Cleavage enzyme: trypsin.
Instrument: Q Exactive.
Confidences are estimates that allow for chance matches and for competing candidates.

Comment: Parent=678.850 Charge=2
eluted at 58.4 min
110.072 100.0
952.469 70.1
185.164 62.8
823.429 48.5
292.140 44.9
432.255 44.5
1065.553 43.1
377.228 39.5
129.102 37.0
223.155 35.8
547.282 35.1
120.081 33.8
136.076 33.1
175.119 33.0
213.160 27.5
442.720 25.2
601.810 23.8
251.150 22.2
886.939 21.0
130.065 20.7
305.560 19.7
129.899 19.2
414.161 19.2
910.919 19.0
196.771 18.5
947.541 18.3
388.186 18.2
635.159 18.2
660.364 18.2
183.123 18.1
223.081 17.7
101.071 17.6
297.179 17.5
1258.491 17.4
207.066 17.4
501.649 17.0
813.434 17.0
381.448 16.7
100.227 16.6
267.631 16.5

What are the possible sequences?
PGHLEYIDISGR (confident, 99%)

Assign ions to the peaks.
110.072	immonium H
136.076	immonium Y
175.119	y1
223.155	internal HL-CO
251.150	internal HL
292.140	b3
432.255	y4
547.282	y5
601.810	y10^2
660.364	y6
823.429	y7
952.469	y8
1065.553	y9

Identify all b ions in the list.
b3.

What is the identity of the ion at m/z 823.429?
Identity of m/z 823.429: y7 - the last 7 residues (YIDISGR), charge 1+.

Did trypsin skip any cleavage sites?
Zero missed sites.